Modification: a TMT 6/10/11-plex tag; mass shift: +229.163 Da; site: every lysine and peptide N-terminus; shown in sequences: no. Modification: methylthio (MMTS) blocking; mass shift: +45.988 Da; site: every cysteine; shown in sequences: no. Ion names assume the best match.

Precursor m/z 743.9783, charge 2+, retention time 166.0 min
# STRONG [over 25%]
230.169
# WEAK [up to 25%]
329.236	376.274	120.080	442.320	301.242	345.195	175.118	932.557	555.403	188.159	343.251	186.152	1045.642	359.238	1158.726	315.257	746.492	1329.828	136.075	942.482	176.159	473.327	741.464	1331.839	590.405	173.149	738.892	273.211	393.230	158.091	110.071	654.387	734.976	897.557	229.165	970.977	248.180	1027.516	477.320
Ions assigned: 376.27: y1, 477.32: y2, 590.41: y3, 746.49: y5, 932.56: y7, 1045.64: y8, 1158.73: y9, 329.24: b1, 442.32: b2, 555.40: b3, 741.46: b5, 897.56: b7, 301.24: a1, 734.98: precursor-H2O 2+, 230.17: intact tag
Putative peptide: VLIGEGVLTK [tentative]; alternatively VLLGEGVLTK [tentative]
Mass alone cannot separate the I and L versions.
Precursor neutral mass: 1485.942 Da

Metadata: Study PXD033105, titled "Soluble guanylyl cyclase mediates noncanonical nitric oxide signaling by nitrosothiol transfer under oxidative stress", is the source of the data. Species listed for the study: Mus musculus and Rattus norvegicus. Proteins digested with trypsin, TMT 10-plex labelled, pooled, high-pH RP fractionated; biotinylated (formerly S-nitrosated) peptides enriched by avidin affinity; nano-LC C18 on Orbitrap, data-dependent CID MS/MS. Proteins were cut into peptides with trypsin. MS instrument: Q Exactive HF.